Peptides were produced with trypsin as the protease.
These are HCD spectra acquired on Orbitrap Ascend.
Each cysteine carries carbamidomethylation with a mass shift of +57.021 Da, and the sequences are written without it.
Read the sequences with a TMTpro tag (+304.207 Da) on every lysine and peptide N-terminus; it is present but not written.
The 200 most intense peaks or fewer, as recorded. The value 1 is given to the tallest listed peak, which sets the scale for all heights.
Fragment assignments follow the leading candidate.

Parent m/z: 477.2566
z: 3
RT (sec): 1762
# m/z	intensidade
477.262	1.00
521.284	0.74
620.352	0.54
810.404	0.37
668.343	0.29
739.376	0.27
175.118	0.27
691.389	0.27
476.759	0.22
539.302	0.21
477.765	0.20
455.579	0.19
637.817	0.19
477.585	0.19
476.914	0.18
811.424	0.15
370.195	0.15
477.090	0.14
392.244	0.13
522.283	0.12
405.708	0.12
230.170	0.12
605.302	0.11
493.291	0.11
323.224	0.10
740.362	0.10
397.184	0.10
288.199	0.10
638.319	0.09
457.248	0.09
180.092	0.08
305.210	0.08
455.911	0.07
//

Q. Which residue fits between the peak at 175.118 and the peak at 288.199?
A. The gap equals 113.081 and corresponds to leucine or isoleucine (L/I), which has a residue mass of 113.084.

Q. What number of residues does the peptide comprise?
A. 10 amino acid residues.

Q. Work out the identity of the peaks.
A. 175.118 is y1; 288.199 is y2; 305.210 is intact tag; 370.195 is y6++; 392.244 is b1; 405.708 is y7++; 493.291 is a2; 521.284 is b2; 522.283 is b2 isotope; 539.302 is y4; 620.352 is b3; 668.343 is y5; 691.389 is b4; 739.376 is y6; 810.404 is y7

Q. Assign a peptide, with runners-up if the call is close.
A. SEVAAENHLR - 0.99

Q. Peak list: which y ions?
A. y1, y2, y4, y5, y6 and y7.

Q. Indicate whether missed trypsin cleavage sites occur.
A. There are none.

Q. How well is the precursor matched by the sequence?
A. The mass error is -11.6 ppm, as the calculated m/z is 477.2621.

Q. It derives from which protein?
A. Protein disulfide-isomerase A5 (PDIA5, Q14554, Homo sapiens), residues 56 to 65.